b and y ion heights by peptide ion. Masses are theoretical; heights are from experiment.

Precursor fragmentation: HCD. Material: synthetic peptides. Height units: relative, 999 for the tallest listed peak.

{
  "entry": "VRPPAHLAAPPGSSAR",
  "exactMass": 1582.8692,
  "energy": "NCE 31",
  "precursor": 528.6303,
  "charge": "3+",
  "peaks": [[175.119, 34, "y1"], [256.177, 49, "b2"], [287.651, 119, "y6++"], [329.693, 929, "b6++"], [336.177, 883, "y7++"], [371.696, 11, "y8++"], [386.235, 651, "b7++"], [421.753, 826, "b8++"], [457.272, 479, "b9++"], [477.242, 59, "y5"], [505.798, 32, "b10++"], [521.319, 264, "b5"], [532.286, 15, "y11++"], [574.294, 494, "y6"], [658.378, 336, "b6"], [664.857, 73, "y14++"], [671.347, 999, "y7"], [742.384, 367, "y8"], [771.462, 20, "b7"], [813.421, 509, "y9"], [842.500, 56, "b8"], [913.537, 301, "b9"], [926.505, 100, "y10"]]
}

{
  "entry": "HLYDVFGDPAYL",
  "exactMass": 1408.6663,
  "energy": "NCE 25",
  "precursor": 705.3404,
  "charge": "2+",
  "peaks": [[132.102, 76, "y1"], [251.150, 27, "b2"], [295.165, 341, "y2"], [388.192, 23, "b6++"], [463.255, 225, "y4"], [522.743, 321, "b9++"], [529.241, 34, "b4"], [558.261, 108, "b10++"], [628.309, 121, "b5"], [775.377, 83, "b6"], [832.399, 39, "b7"], [947.426, 578, "b8"], [1115.516, 999, "b10"], [1278.579, 53, "b11"]]
}

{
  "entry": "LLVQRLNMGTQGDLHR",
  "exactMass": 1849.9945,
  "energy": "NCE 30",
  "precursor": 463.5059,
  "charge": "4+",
  "peaks": [[156.593, 39, "y2++"], [175.119, 232, "y1"], [213.135, 123, "y3++"], [227.175, 412, "b2"], [270.648, 20, "y4++"], [299.159, 63, "y5++"], [312.178, 177, "y2"], [363.188, 120, "y6++"], [413.712, 97, "y7++"], [425.262, 313, "y3"], [442.223, 146, "y8++"], [509.260, 83, "y13+++"], [513.300, 22, "b9++"], [540.289, 152, "y4"], [542.283, 189, "y14+++"], [579.977, 33, "y15+++"], [597.310, 999, "y5"], [699.357, 81, "y12++"], [725.369, 533, "y6"], [763.386, 334, "y13++"], [812.920, 123, "y14++"], [826.417, 159, "y7"], [883.438, 230, "y8"], [1014.479, 39, "y9"]]
}

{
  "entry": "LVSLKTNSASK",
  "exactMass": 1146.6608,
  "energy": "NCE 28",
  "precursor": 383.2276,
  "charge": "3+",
  "peaks": [[147.113, 85, "y1"], [213.160, 124, "b2"], [234.145, 87, "y2"], [305.182, 15, "y3"], [368.203, 283, "y7++"], [392.214, 27, "y4"], [424.745, 94, "y8++"], [468.261, 999, "y9++"], [506.257, 58, "y5"], [517.796, 305, "y10++"], [607.305, 332, "y6"], [735.400, 282, "y7"], [848.484, 22, "y8"], [935.516, 14, "y9"]]
}

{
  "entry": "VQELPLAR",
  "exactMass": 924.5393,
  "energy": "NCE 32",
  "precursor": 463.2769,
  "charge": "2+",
  "peaks": [[175.119, 125, "y1"], [228.134, 376, "b2"], [228.650, 165, "y4++"], [246.156, 41, "y2"], [285.192, 15, "y5++"], [357.177, 181, "b3"], [359.240, 35, "y3"], [413.743, 7, "y7++"], [456.293, 772, "y4"], [470.261, 6, "b4"], [569.377, 356, "y5"], [680.398, 76, "b6"], [698.420, 999, "y6"], [826.478, 96, "y7"]]
}

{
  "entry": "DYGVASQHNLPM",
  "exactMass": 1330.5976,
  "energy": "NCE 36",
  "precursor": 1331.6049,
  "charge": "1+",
  "peaks": [[247.111, 159, "y2"], [279.098, 75, "b2"], [336.119, 330, "b3"], [360.195, 27, "y3"], [435.187, 247, "b4"], [474.238, 7, "y4"], [506.225, 236, "b5"], [593.257, 121, "b6"], [611.297, 248, "y5"], [721.315, 135, "b7"], [739.356, 17, "y6"], [826.388, 32, "y7"], [858.374, 551, "b8"], [897.425, 33, "y8"], [972.417, 999, "b9"], [996.493, 8, "y9"], [1053.515, 21, "y10"], [1085.501, 522, "b10"], [1182.554, 18, "b11"], [1216.578, 13, "y11"]]
}

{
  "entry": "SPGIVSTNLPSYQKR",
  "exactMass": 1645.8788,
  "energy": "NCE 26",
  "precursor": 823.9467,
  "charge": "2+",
  "peaks": [[175.119, 167, "y1"], [242.114, 422, "b3"], [355.198, 393, "b4"], [431.272, 86, "y3"], [454.266, 540, "b5"], [646.852, 411, "y11++"], [731.904, 372, "y13++"], [778.421, 999, "y6"], [780.431, 352, "y14++"], [869.473, 151, "b9"], [891.505, 110, "y7"], [1005.548, 306, "y8"], [1106.595, 305, "y9"], [1193.627, 942, "y10"], [1292.696, 700, "y11"]]
}

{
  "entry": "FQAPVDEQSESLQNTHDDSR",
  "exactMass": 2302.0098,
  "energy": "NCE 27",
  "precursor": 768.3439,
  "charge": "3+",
  "peaks": [[175.119, 8, "y1"], [262.151, 187, "y2"], [276.134, 712, "b2"], [315.136, 7, "y5++"], [347.171, 331, "b3"], [377.178, 34, "y3"], [444.224, 6, "b4"], [486.710, 5, "y8++"], [492.205, 32, "y4"], [543.293, 11, "b5"], [586.768, 16, "y10++"], [629.264, 48, "y5"], [651.289, 10, "y11++"], [658.320, 4, "b6"], [694.805, 36, "y12++"], [730.311, 28, "y6"], [758.835, 36, "y13++"], [787.362, 4, "b7"], [823.356, 64, "y14++"], [844.354, 57, "y7"], [880.870, 138, "y15++"], [930.404, 56, "y16++"], [972.413, 55, "y8"], [978.930, 999, "y17++"], [1014.449, 730, "y18++"], [1021.440, 8, "b18++"], [1085.497, 19, "y9"], [1131.495, 4, "b10"], [1172.529, 40, "y10"], [1301.572, 12, "y11"], [1388.604, 25, "y12"], [1516.662, 12, "y13"], [1645.705, 6, "y14"]]
}

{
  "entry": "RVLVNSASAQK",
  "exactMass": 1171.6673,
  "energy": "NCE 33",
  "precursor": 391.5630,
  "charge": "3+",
  "peaks": [[147.113, 996, "y1"], [256.177, 160, "b2"], [275.171, 165, "y2"], [346.208, 116, "y3"], [369.261, 999, "b3"], [433.241, 594, "y4"], [468.329, 597, "b4"], [504.278, 154, "y5"], [582.372, 316, "b5"], [591.310, 222, "y6"], [669.404, 122, "b6"]]
}

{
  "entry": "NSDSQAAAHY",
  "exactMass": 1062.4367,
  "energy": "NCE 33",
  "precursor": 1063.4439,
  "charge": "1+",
  "peaks": [[202.082, 76, "b2"], [317.109, 64, "b3"], [319.140, 999, "y2"], [390.177, 454, "y3"], [404.141, 86, "b4"], [461.214, 336, "y4"], [532.251, 240, "y5"], [603.237, 237, "b6"], [660.310, 50, "y6"], [674.274, 164, "b7"], [745.311, 186, "b8"], [747.342, 197, "y7"], [862.369, 93, "y8"], [882.370, 309, "b9"], [949.401, 56, "y9"]]
}

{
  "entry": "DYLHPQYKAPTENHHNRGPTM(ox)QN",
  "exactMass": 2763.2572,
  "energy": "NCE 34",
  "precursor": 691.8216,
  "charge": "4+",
  "peaks": [[133.061, 747, "y1"], [261.119, 138, "y2"], [279.098, 999, "b2"], [377.680, 72, "b6++"], [392.182, 123, "b3"], [408.155, 93, "y3"], [529.241, 969, "b4"], [535.743, 189, "y9++"], [550.246, 140, "y14+++"], [558.777, 235, "b9++"], [604.273, 154, "y10++"], [606.255, 71, "y5"], [607.304, 64, "b10++"], [661.294, 118, "y11++"], [713.664, 80, "y18+++"], [746.015, 388, "y19+++"], [754.352, 353, "b6"], [776.339, 193, "y13++"], [786.377, 219, "b20+++"], [791.702, 125, "y20+++"], [819.378, 130, "y7"], [824.866, 661, "y14++"], [829.396, 113, "y21+++"], [835.389, 98, "b21+++"], [847.900, 120, "b14++"], [860.384, 264, "y15++"], [917.415, 317, "b7"], [924.432, 95, "y16++"], [933.421, 235, "y8"], [1005.964, 127, "y17++"], [1070.480, 130, "y9"], [1118.519, 79, "y19++"]]
}

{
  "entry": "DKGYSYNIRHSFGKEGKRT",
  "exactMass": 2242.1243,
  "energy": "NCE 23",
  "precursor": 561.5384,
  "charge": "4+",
  "peaks": [[120.066, 13, "y1"], [244.129, 113, "b2"], [295.666, 29, "y5++"], [301.151, 14, "b3"], [359.714, 6, "y6++"], [388.225, 14, "y7++"], [461.283, 27, "y4"], [464.214, 10, "b4"], [505.275, 14, "y9++"], [549.272, 16, "b9++"], [551.943, 115, "b14+++"], [564.969, 8, "y14+++"], [590.326, 51, "y5"], [593.980, 91, "y15+++"], [594.957, 63, "b15+++"], [617.802, 10, "b10++"], [648.334, 70, "y16+++"], [667.341, 999, "y17+++"], [708.696, 8, "b18+++"], [734.852, 9, "b12++"], [763.363, 11, "b13++"], [827.410, 21, "b14++"], [890.466, 10, "y15++"]]
}

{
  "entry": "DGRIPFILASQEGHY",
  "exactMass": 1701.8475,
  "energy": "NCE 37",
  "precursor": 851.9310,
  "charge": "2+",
  "peaks": [[173.056, 38, "b2"], [182.081, 50, "y1"], [319.140, 999, "y2"], [329.157, 618, "b3"], [376.162, 518, "y3"], [400.227, 104, "b7++"], [442.241, 277, "b4"], [456.769, 225, "b8++"], [492.287, 71, "b9++"], [505.204, 225, "y4"], [539.294, 25, "b5"], [631.314, 23, "y11++"], [633.263, 35, "y5"], [686.362, 251, "b6"], [720.295, 219, "y6"], [761.394, 85, "b14++"], [791.332, 160, "y7"], [794.418, 114, "y14++"], [799.446, 536, "b7"], [904.416, 141, "y8"], [912.530, 340, "b8"], [983.567, 300, "b9"], [1017.500, 44, "y9"], [1070.599, 161, "b10"], [1164.568, 27, "y10"], [1198.658, 134, "b11"], [1261.621, 70, "y11"], [1327.700, 227, "b12"], [1384.722, 380, "b13"]]
}

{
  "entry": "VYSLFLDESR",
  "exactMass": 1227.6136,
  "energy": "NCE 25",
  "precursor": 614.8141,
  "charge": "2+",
  "peaks": [[175.119, 8, "y1"], [262.151, 27, "y2"], [263.139, 516, "b2"], [350.171, 138, "b3"], [383.690, 21, "y6++"], [391.194, 36, "y3"], [483.748, 9, "y8++"], [506.221, 131, "y4"], [565.280, 58, "y9++"], [610.324, 12, "b5"], [619.305, 224, "y5"], [723.408, 9, "b6"], [766.373, 452, "y6"], [879.457, 154, "y7"], [966.489, 999, "y8"], [967.477, 235, "b8"], [1129.552, 116, "y9"]]
}